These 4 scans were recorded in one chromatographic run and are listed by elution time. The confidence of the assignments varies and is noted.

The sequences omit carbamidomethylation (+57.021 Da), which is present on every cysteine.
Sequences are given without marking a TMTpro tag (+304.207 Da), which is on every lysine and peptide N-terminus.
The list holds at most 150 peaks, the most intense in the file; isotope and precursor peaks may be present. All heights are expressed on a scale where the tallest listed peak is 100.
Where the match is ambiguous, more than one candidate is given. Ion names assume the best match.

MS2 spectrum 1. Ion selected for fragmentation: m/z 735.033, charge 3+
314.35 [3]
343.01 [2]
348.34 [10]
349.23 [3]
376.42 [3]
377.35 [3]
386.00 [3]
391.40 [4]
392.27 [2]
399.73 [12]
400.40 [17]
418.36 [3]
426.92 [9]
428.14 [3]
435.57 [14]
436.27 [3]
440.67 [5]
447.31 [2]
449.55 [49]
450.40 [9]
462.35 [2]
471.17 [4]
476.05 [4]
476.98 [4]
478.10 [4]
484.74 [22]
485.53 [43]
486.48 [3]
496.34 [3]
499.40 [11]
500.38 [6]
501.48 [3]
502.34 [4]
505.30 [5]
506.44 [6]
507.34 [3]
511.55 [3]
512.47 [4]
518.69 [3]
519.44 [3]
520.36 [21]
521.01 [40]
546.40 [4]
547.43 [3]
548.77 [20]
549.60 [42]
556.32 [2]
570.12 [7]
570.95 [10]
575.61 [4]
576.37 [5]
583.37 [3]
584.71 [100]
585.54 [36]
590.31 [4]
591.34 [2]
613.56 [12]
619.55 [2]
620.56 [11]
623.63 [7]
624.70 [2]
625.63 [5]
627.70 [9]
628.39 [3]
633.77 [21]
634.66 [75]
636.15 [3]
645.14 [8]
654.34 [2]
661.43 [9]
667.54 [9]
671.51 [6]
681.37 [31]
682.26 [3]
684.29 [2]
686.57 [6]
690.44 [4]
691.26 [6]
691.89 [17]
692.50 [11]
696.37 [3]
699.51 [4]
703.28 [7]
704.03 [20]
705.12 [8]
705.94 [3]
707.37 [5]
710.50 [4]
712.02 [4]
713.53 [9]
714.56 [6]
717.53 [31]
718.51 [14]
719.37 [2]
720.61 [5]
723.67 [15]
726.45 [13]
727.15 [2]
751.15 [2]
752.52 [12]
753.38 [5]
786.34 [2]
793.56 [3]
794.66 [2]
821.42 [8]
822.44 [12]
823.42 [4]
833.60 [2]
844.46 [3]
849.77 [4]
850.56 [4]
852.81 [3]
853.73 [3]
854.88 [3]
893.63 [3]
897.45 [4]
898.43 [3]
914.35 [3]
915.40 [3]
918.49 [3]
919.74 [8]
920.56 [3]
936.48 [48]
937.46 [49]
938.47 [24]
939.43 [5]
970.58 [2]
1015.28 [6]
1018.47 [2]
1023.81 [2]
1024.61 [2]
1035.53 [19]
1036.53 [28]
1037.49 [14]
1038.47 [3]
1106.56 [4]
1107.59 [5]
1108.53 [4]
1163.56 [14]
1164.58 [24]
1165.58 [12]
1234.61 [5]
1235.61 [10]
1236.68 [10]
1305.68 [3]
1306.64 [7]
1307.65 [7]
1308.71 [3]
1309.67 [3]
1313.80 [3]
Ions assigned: 418.36 y3+ +NER, 505.30 y4+ +S, 822.44 y7+ +STQ(deam), 936.48 y8+ +N, 1035.53 y9+ +V, 1106.56 y10+ +A, 1163.56 y11+ +G, 1234.61 y12+ +A, 1305.68 y13+ +A, 499.40 b2+ +GH, 399.73 b5++ +QGN, 897.45 b6+ +V, 449.55 b6++, 484.74 b7++ +A, 520.36 b8++ +A, 548.77 b9++ +G, 584.71 b10++ +A, 633.77 b11++ +V, 823.42 y7+ M+1
First choice: GHQGNVAAGAVNSTQ(deam)SNER via the M+1 peak [0.55]; or GHQGNVAAGAVN(deam)STQSNER via the M+1 peak [0.15]; or GHQGNVAAGAVNSTQSN(deam)ER via the M+1 peak [0.10]

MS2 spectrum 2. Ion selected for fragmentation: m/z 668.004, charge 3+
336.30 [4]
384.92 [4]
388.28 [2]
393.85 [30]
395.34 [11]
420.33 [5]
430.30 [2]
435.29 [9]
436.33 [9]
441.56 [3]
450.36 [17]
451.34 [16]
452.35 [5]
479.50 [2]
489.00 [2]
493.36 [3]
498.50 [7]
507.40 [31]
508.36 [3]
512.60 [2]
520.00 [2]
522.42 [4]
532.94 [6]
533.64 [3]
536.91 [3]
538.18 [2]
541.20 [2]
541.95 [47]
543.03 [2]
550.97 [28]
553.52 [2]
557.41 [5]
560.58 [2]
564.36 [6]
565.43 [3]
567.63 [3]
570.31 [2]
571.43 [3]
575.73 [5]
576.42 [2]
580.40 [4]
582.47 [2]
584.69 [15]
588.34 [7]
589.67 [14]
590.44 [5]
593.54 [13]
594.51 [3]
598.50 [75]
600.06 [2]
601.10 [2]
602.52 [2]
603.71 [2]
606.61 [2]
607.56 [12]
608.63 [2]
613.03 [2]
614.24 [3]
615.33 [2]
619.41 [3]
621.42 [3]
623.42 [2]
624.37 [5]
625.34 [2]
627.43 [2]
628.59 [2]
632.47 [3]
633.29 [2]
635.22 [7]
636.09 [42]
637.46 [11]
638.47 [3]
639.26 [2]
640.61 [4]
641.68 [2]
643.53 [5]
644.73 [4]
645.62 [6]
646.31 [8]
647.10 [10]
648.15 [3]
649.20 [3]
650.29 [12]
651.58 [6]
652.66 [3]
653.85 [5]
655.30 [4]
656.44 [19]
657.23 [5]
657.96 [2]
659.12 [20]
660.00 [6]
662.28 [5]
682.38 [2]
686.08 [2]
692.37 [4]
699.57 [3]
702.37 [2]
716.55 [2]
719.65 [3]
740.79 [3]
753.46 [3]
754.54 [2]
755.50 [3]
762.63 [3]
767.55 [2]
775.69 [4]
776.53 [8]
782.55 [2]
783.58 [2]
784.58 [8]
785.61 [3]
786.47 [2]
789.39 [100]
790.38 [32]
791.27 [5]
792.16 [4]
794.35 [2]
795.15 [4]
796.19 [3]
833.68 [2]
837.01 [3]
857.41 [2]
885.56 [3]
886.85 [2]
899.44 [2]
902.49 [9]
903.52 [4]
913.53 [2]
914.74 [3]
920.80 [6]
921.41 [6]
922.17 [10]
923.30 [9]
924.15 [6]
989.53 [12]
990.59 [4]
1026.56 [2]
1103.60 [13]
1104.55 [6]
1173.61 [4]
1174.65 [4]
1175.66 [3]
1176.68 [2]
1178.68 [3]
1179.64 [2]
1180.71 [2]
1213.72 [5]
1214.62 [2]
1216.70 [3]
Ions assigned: 435.29 y3+ +PYR, 564.36 y4+ +E, 692.37 y5+ +Q, 789.39 y6+ +P, 395.34 y6++, 902.49 y7+ +L, 989.53 y8+ +S, 1103.60 y9+ +N, 1216.70 y10+ +L, 420.33 b1+ +N(deam), 557.41 b2+ +H, 393.85 b4++ +ND, 899.44 b5+ +L, 450.36 b5++, 507.40 b6++ +N, 550.97 b7++ +S, 1213.72 b8+ +L, 607.56 b8++, 784.58 b11++ +PQE, 541.95 b7-H2O++, 598.50 b8-H2O++, 647.10 b9-H2O++, 565.43 y4+ M+1, 790.38 y6+ M+1, 903.52 y7+ M+1, 990.59 y8+ M+1, 1104.55 y9+ M+1, 1214.62 b8+ M+1
First choice: N(deam)HNDLNSLPQEPYR [0.90]; or NHN(deam)DLNSLPQEPYR [0.05]
Too few site-determining ions to place the modification firmly.

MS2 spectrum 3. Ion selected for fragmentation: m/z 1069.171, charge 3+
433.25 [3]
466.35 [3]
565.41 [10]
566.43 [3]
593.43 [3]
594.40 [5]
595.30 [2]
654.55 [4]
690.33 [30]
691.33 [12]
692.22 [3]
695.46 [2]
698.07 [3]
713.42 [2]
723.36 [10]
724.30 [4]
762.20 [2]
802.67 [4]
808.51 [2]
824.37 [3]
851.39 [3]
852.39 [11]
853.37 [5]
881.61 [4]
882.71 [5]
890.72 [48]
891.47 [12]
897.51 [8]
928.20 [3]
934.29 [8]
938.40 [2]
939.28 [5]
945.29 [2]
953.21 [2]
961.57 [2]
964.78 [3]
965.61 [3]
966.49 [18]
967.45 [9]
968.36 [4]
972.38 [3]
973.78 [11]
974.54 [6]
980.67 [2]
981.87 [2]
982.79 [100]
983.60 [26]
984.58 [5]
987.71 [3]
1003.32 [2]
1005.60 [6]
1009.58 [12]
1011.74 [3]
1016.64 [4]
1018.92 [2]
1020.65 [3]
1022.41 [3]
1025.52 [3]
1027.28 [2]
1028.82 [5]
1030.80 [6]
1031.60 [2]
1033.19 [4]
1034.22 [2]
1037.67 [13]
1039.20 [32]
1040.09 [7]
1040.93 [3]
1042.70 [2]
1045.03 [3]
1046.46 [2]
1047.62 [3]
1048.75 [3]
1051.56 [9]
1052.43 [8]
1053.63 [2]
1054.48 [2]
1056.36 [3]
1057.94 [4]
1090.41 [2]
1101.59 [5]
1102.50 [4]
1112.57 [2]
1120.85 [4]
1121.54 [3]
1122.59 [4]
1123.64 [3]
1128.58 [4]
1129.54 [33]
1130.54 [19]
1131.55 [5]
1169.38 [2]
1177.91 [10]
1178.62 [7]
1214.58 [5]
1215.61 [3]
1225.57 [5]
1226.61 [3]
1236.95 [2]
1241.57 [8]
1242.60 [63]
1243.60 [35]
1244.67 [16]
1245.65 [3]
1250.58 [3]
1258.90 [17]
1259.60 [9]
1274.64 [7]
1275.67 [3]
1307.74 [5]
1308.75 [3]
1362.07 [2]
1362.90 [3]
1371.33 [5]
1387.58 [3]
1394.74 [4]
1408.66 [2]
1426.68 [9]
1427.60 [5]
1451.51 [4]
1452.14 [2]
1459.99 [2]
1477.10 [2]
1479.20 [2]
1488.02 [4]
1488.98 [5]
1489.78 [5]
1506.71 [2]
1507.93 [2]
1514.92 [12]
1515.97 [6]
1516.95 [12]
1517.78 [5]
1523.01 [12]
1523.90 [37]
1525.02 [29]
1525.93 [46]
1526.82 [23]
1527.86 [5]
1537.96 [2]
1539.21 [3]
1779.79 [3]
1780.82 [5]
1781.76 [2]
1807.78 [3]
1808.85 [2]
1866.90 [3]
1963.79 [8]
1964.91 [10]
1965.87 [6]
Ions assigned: 433.25 y5+, 690.33 y7+ +PC, 1122.59 y8+ +K, 1307.74 y10+ +GQ, 1394.74 y11+ +S, 1523.01 y12+ +Q, 890.72 y14++ +PC, 1866.90 y15+ +S, 982.79 y16++ +P, 1039.20 y17++ +L, 1177.91 y19++ +NY, 1371.33 y22++ +Q(deam)EE, 594.40 b2+ +CQ(deam), 723.36 b3+ +E, 852.39 b4+ +E, 966.49 b5+ +N, 1129.54 b6+ +Y, 565.41 b6++, 1242.60 b7+ +L, 1426.68 b9+ +PS, 1523.90 b10+ +P, 1258.90 b16++, 1225.57 b7-NH3+, 1408.66 b9-H2O+, 1506.71 b10-NH3+, 595.30 b2+ M+1, 691.33 y7+ M+1, 724.30 b3+ M+1, 853.37 b4+ M+1, 967.45 b5+ M+1, 1123.64 y8+ M+1, 1130.54 b6+ M+1, 1226.61 b7-NH3+ M+1, 1243.60 b7+ M+1, 1308.75 y10+ M+1, 1427.60 b9+ M+1, 1525.02 b10+ M+1
First choice: CQ(deam)EENYLPSPCQSGQKPCGSGGR [0.90]

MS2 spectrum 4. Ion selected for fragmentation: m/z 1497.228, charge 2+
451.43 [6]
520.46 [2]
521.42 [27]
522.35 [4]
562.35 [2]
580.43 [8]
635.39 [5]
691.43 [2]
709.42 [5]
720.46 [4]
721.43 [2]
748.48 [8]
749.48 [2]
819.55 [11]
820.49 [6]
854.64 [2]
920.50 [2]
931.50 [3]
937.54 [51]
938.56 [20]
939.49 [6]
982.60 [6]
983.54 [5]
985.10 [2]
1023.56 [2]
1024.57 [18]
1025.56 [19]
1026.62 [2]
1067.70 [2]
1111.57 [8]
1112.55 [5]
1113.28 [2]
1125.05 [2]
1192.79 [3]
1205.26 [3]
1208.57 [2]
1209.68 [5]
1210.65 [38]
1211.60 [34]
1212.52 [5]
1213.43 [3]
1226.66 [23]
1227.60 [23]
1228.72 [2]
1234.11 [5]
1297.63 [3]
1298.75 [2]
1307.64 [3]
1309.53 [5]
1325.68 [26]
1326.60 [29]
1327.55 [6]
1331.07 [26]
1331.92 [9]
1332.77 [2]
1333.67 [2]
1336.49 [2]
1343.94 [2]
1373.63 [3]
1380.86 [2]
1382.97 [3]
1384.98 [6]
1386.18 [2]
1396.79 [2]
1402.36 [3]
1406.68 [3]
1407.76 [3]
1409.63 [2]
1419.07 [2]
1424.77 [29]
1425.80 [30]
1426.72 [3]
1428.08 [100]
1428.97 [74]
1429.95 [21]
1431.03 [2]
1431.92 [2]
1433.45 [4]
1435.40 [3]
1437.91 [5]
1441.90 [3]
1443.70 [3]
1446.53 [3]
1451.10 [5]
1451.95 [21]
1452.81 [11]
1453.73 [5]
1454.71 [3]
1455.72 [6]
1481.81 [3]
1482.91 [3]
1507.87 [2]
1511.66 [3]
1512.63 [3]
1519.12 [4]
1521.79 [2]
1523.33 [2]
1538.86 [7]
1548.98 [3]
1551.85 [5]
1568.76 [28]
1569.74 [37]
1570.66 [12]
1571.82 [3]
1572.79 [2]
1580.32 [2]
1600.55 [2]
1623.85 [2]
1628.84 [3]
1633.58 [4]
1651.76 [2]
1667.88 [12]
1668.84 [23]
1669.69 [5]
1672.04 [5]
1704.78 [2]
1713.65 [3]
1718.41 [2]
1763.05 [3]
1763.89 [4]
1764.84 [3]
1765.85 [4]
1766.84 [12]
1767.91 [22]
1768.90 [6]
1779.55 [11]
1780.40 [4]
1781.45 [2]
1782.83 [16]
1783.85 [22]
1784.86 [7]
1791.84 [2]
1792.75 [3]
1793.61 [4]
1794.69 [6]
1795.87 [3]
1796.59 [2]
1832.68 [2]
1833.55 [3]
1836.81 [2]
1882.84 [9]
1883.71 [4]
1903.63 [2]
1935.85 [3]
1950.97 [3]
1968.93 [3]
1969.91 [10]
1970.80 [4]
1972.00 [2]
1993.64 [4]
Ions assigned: 451.43 y1+ +K, 580.43 y2+ +E, 709.42 y3+ +E, 937.54 y5+ +PM, 1024.57 y6+ +S, 1210.65 y7+ +W, 1454.71 y9+ +ED, 1511.66 y10+ +G, 1568.76 y11+ +G, 1766.84 y13+ +VV, 521.42 b2+ +TN(deam), 635.39 b3+ +N, 748.48 b4+ +I, 819.55 b5+ +A, 982.60 b6+ +Y, 1111.57 b7+ +E, 1226.66 b8+ +D, 1424.77 b10+ +VV, 1481.81 b11+ +G, 1538.86 b12+ +G, 1782.83 b14+ +ED, 1968.93 b15+ +W, 562.35 y2-H2O+, 691.43 y3-H2O+, 920.50 y5-NH3+, 1227.60 y19-H2O++, 1209.68 b8-NH3+, 1406.68 b10-H2O+, 1407.76 b10-NH3+, 1521.79 b12-NH3+, 1765.85 b14-NH3+, 1950.97 b15-H2O+, 720.46 a4+, 1297.63 a9+, 1396.79 a10+, 1325.68 y8+ or b9+, 1667.88 y12+ or b13+, 522.35 b2+ M+1, 749.48 b4+ M+1, 820.49 b5+ M+1, 938.56 y5+ M+1, 1112.55 b7+ M+1, 1211.60 y7+ M+1, 1425.80 b10+ M+1, 1482.91 b11+ M+1, 1783.85 b14+ M+1
First choice: TN(deam)NIAYEDVVGGEDWSPMEEK via the M+1 peak [0.65]; or TNN(deam)IAYEDVVGGEDWSPMEEK via the M+1 peak [0.25]

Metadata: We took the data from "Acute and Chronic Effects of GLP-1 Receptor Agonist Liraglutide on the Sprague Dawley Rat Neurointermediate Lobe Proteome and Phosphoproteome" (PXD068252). Material from Rattus norvegicus was analysed. Trypsin digestion, TMTpro 16-plex labelling, high pH reversed-phase fractionation (20 fractions), optional TiO2/FeNTA phosphopeptide enrichment, nano-LC-MS/MS on Orbitrap Fusion Lumos. Experimental condition: material: neurointermediate lobe of pituitary; strain: Sprague Dawley; fraction: 12. Digestion: trypsin. Peptides were fragmented with CID and the spectra were recorded on Orbitrap Fusion Lumos. Fragments were measured at unit resolution, so match them within 0.5 m/z.